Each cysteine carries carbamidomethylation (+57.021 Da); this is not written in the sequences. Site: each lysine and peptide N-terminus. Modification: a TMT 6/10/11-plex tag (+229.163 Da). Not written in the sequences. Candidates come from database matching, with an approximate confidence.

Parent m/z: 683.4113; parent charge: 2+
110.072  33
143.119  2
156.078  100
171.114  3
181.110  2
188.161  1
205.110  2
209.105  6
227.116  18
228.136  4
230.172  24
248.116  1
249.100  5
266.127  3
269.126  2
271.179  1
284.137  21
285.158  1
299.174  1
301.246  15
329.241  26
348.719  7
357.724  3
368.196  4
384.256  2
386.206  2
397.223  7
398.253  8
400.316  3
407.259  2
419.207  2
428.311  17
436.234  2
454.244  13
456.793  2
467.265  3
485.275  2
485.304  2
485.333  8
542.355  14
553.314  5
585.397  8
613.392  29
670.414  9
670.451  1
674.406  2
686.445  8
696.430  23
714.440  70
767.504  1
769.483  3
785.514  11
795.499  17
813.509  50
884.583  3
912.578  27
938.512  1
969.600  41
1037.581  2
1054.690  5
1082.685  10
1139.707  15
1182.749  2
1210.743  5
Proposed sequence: VVGGATVVGLGAH
Certainty: firm
PTMs: only the fixed ones
Elemental formula: C58[13C]4H105N16[15N]O17
Calculated mass: 1364.7979 Da
Precursor error: +7.4 ppm
Intensity explained: 90%
Bond coverage: 12 of 12
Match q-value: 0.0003
Protein: Hydrogenase (NiFe) small subunit HydA (Dhaf_2743, B8FWF7)
Termini: one end was not made by the enzyme
Fragment matches: 110.072 imm H | 143.119 internal GL-CO | 156.078 y(1) | 171.114 internal GL | 209.105 y(2)-H2O | 227.116 y(2) | 228.136 internal GLG | 230.172 intact tag | 266.127 y(3)-H2O | 284.137 y(3) | 285.158 internal VGGA | 299.174 internal GLGA | 301.246 a(1) | 329.241 b(1) | 397.223 y(4) | 400.316 a(2) | 428.311 b(2) | 454.244 y(5) | 485.333 b(3) | 542.355 b(4) | 553.314 y(6) | 585.397 a(5) | 613.392 b(5) | 674.406 precursor-H2O²⁺ | 686.445 a(6) | 696.430 b(6)-H2O | 714.440 b(6) | 785.514 a(7) | 795.499 b(7)-H2O | 813.509 b(7) | 884.583 a(8) | 912.578 b(8) | 938.512 y(11) | 969.600 b(9) | 1037.581 y(12) | 1054.690 a(10) | 1082.685 b(10) | 1139.707 b(11) | 1182.749 a(12) | 1210.743 b(12)

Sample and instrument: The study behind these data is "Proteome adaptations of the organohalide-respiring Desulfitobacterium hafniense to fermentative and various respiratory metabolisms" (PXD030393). Organism(s): Desulfitobacterium hafniense DCB-2. Conditions of this sample: strain: DCB-2; material: cells; extract: OFF-Gel peptide fraction; fraction: 10. The peptides result from digestion with trypsin. Recorded with HCD fragmentation (instrument: Orbitrap Fusion Lumos).